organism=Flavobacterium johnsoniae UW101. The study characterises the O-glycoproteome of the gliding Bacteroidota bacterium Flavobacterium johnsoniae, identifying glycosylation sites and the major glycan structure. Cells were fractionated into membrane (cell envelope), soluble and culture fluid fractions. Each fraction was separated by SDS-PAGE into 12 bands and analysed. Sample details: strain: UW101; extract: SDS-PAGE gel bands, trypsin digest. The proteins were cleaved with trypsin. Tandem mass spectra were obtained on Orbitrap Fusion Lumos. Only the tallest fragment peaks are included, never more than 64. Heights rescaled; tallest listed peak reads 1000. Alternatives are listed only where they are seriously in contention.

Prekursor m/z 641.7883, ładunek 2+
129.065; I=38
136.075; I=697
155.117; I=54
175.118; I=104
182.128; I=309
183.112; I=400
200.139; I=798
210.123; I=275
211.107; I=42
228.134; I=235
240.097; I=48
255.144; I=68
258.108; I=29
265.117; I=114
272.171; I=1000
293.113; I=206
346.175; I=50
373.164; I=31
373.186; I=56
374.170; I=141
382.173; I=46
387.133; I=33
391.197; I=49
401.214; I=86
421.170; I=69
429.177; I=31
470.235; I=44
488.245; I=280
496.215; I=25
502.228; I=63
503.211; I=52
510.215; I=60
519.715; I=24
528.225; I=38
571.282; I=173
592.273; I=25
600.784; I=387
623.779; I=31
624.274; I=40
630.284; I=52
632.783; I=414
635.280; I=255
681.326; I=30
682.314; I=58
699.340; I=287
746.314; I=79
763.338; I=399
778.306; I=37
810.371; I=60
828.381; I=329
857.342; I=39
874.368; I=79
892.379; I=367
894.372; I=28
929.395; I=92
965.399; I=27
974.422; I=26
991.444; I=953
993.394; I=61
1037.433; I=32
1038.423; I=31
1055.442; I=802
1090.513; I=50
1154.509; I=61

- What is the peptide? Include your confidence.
  QVYEQM[Oxidation]SEPR, high, 99%

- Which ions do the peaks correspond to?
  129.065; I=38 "n/a"
136.075; I=697 "imm. Y"
155.117; I=54 "n/a"
175.118; I=104 "y1+"
182.128; I=309 "n/a"
183.112; I=400 "n/a"
200.139; I=798 "a2+"
210.123; I=275 "b2-H2O+"
211.107; I=42 "b2-NH3+"
228.134; I=235 "b2+"
240.097; I=48 "EQ-H2O internal"
255.144; I=68 "y2-NH3+"
258.108; I=29 "EQ internal"
265.117; I=114 "YE-CO internal"
272.171; I=1000 "y2+"
293.113; I=206 "YE internal"
346.175; I=50 "n/a"
373.164; I=31 "y6-H2O++"
373.186; I=56 "b3-H2O+"
374.170; I=141 "b3-NH3+"
382.173; I=46 "y6++"
387.133; I=33 "n/a"
391.197; I=49 "b3+"
401.214; I=86 "y3+"
421.170; I=69 "YEQ internal"
429.177; I=31 "n/a"
470.235; I=44 "y4-H2O+"
488.245; I=280 "y4+"
496.215; I=25 "n/a"
502.228; I=63 "b4-H2O+"
503.211; I=52 "b4-NH3+"
510.215; I=60 "n/a"
519.715; I=24 "y8-NH3++"
528.225; I=38 "y8++"
571.282; I=173 "y5-CH4SO+"
592.273; I=25 "n/a"
600.784; I=387 "n/a"
623.779; I=31 "n/a"
624.274; I=40 "n/a"
630.284; I=52 "b5-H2O+"
632.783; I=414 "precursor-H2O++"
635.280; I=255 "y5+"
681.326; I=30 "n/a"
682.314; I=58 "n/a"
699.340; I=287 "y6-CH4SO+"
746.314; I=79 "y6-NH3+"
763.338; I=399 "y6+"
778.306; I=37 "b6-NH3+"
810.371; I=60 "n/a"
828.381; I=329 "y7-CH4SO+"
857.342; I=39 "n/a"
874.368; I=79 "y7-H2O+"
892.379; I=367 "y7+"
894.372; I=28 "n/a"
929.395; I=92 "n/a"
965.399; I=27 "n/a"
974.422; I=26 "n/a"
991.444; I=953 "y8-CH4SO+"
993.394; I=61 "b8-H2O+"
1037.433; I=32 "y8-H2O+"
1038.423; I=31 "y8-NH3+"
1055.442; I=802 "y8+"
1090.513; I=50 "y9-CH4SO+"
1154.509; I=61 "y9+"

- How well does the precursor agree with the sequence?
  Error -3.0 ppm vs. calculated m/z 641.7903.

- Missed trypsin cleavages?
  Missed sites: 0.

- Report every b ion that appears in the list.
  b2 and b3.

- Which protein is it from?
  NADH-quinone oxidoreductase subunit B (nuoB, A5FKI9), residues 95 to 104.